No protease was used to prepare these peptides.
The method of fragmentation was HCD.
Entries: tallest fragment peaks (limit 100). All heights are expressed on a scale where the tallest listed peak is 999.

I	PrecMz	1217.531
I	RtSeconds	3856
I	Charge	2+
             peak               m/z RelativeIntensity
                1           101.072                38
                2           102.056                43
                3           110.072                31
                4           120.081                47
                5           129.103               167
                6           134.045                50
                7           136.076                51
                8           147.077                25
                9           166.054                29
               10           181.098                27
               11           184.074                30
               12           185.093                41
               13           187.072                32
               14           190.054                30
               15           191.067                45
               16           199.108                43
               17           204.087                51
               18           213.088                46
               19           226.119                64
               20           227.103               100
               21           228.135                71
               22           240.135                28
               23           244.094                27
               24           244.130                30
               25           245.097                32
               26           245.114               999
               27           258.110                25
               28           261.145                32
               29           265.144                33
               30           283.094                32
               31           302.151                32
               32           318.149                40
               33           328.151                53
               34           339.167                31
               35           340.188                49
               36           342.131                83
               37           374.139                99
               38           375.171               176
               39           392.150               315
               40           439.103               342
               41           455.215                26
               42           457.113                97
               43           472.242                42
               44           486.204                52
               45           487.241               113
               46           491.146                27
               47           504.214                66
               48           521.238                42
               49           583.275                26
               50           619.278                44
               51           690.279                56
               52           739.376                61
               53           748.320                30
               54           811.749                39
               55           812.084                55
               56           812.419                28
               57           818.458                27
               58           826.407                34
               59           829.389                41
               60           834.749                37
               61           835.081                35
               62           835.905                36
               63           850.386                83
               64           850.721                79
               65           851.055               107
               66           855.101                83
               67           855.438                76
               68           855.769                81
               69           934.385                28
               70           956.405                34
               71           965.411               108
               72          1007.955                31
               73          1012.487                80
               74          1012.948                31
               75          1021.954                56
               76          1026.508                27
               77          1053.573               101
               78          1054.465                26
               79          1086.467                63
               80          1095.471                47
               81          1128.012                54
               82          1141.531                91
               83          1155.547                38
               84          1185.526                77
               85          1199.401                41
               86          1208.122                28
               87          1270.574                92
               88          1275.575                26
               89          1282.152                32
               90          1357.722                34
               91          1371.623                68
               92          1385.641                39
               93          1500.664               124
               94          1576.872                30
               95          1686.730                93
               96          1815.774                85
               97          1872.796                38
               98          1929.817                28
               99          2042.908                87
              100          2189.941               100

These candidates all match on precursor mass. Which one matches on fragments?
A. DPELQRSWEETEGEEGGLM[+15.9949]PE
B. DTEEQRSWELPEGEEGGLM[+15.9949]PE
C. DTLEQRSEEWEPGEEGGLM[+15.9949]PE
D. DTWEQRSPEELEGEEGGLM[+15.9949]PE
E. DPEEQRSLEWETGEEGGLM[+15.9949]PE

A. Matched b and y fragment ions: 25 for A, 16 for B, 15 for C, 16 for D and 18 for E.

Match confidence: high, 99%
Peak annotations:
m/z 245.11: y2
m/z 392.15: y3
m/z 619.28: y6
m/z 748.32: y7
m/z 934.39: y9
m/z 213.09: b2
m/z 342.13: b3
m/z 455.22: b4
m/z 583.28: b5
m/z 739.38: b6
m/z 826.41: b7
m/z 1012.49: b8
m/z 1141.53: b9
m/z 1270.57: b10
m/z 1371.62: b11
m/z 1500.66: b12
m/z 1686.73: b14
m/z 1815.77: b15
m/z 1872.80: b16
m/z 1929.82: b17
m/z 965.41: b17²⁺
m/z 2042.91: b18
m/z 1021.95: b18²⁺
m/z 2189.94: b19
m/z 1095.47: b19²⁺
m/z 227.10: y2-H2O
m/z 328.15: y3-CH4SO
m/z 374.14: y3-H2O
m/z 956.41: b17-H2O²⁺
m/z 1012.95: b18-H2O²⁺
m/z 1086.47: b19-H2O²⁺
m/z 185.09: a2
m/z 1185.53: p-CH4SO²⁺
m/z 187.07: int. EG
m/z 228.14: int. GGL
m/z 244.09: int. EGG
m/z 245.10: int. M[+15.9949]P
m/z 318.15: int. GLM[+15.9949]
m/z 340.19: int. PEL
m/z 375.17: int. GGLM[+15.9949]
m/z 101.07: imm(Q)
m/z 102.06: imm(E)